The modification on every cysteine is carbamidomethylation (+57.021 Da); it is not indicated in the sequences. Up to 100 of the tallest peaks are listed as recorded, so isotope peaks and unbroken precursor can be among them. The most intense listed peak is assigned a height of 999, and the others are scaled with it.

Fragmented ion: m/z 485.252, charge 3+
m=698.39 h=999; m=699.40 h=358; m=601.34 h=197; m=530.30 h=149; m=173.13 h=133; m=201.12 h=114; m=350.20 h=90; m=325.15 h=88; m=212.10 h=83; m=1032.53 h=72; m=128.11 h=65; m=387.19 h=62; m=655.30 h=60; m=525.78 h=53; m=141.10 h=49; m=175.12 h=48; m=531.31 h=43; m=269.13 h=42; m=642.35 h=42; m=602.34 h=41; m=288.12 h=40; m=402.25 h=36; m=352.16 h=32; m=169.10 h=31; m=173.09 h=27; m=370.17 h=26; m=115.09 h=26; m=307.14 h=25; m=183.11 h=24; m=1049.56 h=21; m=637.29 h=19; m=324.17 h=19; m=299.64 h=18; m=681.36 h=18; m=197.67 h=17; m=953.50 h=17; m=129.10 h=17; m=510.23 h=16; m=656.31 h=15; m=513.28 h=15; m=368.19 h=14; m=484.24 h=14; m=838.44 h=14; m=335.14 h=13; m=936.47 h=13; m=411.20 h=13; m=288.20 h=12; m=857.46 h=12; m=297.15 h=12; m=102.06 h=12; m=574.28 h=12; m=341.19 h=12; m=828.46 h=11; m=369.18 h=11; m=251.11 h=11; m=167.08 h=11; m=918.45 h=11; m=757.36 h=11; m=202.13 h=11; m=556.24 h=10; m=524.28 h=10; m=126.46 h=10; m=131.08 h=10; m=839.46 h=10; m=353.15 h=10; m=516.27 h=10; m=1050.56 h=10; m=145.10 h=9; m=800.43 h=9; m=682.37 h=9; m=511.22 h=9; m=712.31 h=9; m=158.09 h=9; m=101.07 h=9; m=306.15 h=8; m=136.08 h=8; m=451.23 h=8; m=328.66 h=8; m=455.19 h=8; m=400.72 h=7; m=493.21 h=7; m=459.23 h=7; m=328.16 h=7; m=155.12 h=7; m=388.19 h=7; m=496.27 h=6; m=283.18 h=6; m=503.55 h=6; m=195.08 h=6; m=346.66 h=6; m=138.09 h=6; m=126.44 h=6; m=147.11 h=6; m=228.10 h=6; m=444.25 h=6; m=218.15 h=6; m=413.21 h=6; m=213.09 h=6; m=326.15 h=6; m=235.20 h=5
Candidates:
1. VTADPNGTPAQNLR (99%)
Elemental formula: C60H100N20O22
Theoretical neutral mass: 1452.7321 Da
Cleavages seen: 8 of 13
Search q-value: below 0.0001
Order taken from the database: V1-T2, A3-D4, P5-T8
Explained peaks: 175.12 y1 | 288.20 y2 | 402.25 y3 | 530.30 y4 | 601.34 y5 | 698.39 y6 | 201.12 b2 | 387.19 b4 | 158.09 y1-NH3 | 513.28 y4-NH3 | 681.36 y6-NH3 | 341.19 y6-NH3++ | 183.11 b2-H2O | 369.18 b4-H2O | 637.29 b7-H2O | 173.13 a2 | 141.10 int PA-CO | 145.10 int TA-CO | 169.10 int PA | 173.09 int TA | 212.10 int PN | 213.09 int DP | 269.13 int PNG | 288.12 int TAD | 297.15 int PAQ | 370.17 int PNGT | 411.20 int PAQN | 524.28 int PAQNL | 101.07 imm. Q | 202.13 b2 isotope | 388.19 b4 isotope | 531.31 y4 isotope | 602.34 y5 isotope | 682.37 y6-NH3 isotope | 699.40 y6 isotope

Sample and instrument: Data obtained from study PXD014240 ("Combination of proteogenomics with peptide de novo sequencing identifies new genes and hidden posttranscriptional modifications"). The sample was obtained from Sordaria macrospora. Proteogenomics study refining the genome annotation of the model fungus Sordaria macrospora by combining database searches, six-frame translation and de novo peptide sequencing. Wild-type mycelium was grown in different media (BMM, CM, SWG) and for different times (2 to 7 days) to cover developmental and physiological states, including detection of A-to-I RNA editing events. Conditions of this sample: strain: R19027 (wild type); genotype: wild type; genome: PRJNA391581; material: mycelium; time: 7 days; medium: BMM liquid medium; method: trypsin digestion, pH 8. Proteins were digested with trypsin.